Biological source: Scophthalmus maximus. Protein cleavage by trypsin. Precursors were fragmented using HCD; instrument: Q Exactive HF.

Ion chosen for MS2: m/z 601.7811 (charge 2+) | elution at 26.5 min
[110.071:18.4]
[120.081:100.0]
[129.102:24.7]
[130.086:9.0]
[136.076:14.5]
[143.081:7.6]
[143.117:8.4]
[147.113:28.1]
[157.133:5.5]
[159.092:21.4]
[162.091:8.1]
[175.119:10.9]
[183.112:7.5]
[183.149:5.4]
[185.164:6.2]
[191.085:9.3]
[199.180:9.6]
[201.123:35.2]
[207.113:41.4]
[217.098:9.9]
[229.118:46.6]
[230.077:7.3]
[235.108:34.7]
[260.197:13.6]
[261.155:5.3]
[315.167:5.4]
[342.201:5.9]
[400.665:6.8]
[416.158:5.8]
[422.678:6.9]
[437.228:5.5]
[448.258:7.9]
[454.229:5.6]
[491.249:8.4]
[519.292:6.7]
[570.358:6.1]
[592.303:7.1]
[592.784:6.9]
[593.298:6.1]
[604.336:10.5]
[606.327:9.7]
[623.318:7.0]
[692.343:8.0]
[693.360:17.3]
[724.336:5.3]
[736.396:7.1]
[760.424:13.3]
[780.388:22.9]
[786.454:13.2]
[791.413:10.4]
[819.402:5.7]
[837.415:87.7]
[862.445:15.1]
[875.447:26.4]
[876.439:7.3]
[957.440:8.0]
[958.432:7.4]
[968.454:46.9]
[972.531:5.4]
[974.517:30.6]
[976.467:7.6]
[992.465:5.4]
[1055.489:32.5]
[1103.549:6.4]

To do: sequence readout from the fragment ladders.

The precursor sits at m/z 601.7811 with charge 2+, so the neutral mass is 1201.548 Da.

y series, C-terminal end first, starting from the mass of water plus a proton (19.018):
y1 147.113: +128.095 = K
y2 260.197: +113.084 = L/I
y4 448.258: +188.061 = a gap that fits G + M, or S + T (order open)
y5 519.292: +71.034 = A
y6 606.327: +87.035 = S
y7 693.360: +87.033 = S
y8 780.388: +87.028 = S
y9 837.415: +57.027 = G
y10 968.454: +131.039 = M
y11 1055.489: +87.035 = S
From the end of the y ladder to the whole peptide (MH+): 147.07 = F

These singly charged ions give only part of the sequence: FSMGSSSA[gap 188.061]LK. L is written for L/I.

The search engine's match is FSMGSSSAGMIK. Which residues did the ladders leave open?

The gap of 188.061 is GM, calculated 188.062.
Peptide mass: 1201.547 Da (calculated).

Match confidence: confident, 99%
Fragment annotation:
ion	m/z
y1 +K	147.113
y2 +I	260.197
y4 +GM	448.258
y5 +A	519.292
y6 +S	606.327
y7 +S	693.360
y8 +S	780.388
y9 +G	837.415
y10 +M	968.454
y11 +S	1055.489
b2 +FS	235.108
y1-H2O	129.102
y1-NH3	130.086
y9-H2O	819.402
b2-H2O	217.098
a2	207.113
immonium F	120.081
Further peaks fit a co-eluting peptide: VEVDGVLSAGEK, charge 2, m/z 601.82; its peaks: b2 229.118, y5 491.249, y8 760.424, y9 875.447, y10 974.517